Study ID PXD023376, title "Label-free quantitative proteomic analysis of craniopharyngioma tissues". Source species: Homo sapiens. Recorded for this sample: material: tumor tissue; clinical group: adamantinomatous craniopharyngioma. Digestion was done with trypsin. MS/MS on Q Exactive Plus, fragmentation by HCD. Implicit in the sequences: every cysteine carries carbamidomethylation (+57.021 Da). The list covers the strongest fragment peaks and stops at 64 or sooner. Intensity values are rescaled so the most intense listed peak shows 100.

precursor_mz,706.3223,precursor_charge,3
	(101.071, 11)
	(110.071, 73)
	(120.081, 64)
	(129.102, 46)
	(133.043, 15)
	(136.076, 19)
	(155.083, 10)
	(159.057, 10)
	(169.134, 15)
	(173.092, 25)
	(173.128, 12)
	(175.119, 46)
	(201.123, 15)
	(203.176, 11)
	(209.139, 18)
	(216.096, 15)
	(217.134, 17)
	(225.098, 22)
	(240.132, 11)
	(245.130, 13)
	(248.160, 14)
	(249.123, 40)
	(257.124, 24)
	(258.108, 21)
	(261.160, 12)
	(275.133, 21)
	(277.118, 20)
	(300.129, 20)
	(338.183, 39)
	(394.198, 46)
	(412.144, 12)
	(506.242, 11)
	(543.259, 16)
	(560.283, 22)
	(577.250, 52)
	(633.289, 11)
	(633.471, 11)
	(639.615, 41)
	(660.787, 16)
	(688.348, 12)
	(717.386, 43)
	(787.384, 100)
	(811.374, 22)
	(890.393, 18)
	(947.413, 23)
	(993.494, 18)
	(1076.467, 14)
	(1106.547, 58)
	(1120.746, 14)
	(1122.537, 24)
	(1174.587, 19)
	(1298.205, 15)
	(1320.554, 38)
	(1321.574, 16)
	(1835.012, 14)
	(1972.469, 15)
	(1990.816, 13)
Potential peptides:
1) LSHSDEKPFECPICNQR [99%]
Precursor error: -0.7 ppm; Matched intensity: 42%; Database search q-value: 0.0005; Protein's organism: Homo sapiens; Observed mass: 2115.945 Da
Annotation:
	(101.071, 11) <imm(Q)>
	(110.071, 73) <imm(H)>
	(120.081, 64) <imm(F)>
	(129.102, 46) <?>
	(133.043, 15) <imm(C(cam))>
	(136.076, 19) <?>
	(155.083, 10) <?>
	(159.057, 10) <?>
	(169.134, 15) <?>
	(173.092, 25) <?>
	(173.128, 12) <a_2>
	(175.119, 46) <y_1>
	(201.123, 15) <b_2>
	(203.176, 11) <?>
	(209.139, 18) <?>
	(216.096, 15) <?>
	(217.134, 17) <?>
	(225.098, 22) <?>
	(240.132, 11) <?>
	(245.130, 13) <?>
	(248.160, 14) <?>
	(249.123, 40) <?>
	(257.124, 24) <?>
	(258.108, 21) <?>
	(261.160, 12) <?>
	(275.133, 21) <?>
	(277.118, 20) <?>
	(300.129, 20) <?>
	(338.183, 39) <b_3>
	(394.198, 46) <y_6++>
	(412.144, 12) <?>
	(506.242, 11) <?>
	(543.259, 16) <?>
	(560.283, 22) <?>
	(577.250, 52) <y_4>
	(633.289, 11) <?>
	(633.471, 11) <?>
	(639.615, 41) <y_15+++>
	(660.787, 16) <y_10++>
	(688.348, 12) <?>
	(717.386, 43) <?>
	(787.384, 100) <y_6>
	(811.374, 22) <?>
	(890.393, 18) <y_14++>
	(947.413, 23) <y_7>
	(993.494, 18) <?>
	(1076.467, 14) <y_8>
	(1106.547, 58) <?>
	(1120.746, 14) <?>
	(1122.537, 24) <?>
	(1174.587, 19) <?>
	(1298.205, 15) <?>
	(1320.554, 38) <?>
	(1321.574, 16) <?>
	(1835.012, 14) <?>
	(1972.469, 15) <?>
	(1990.816, 13) <?>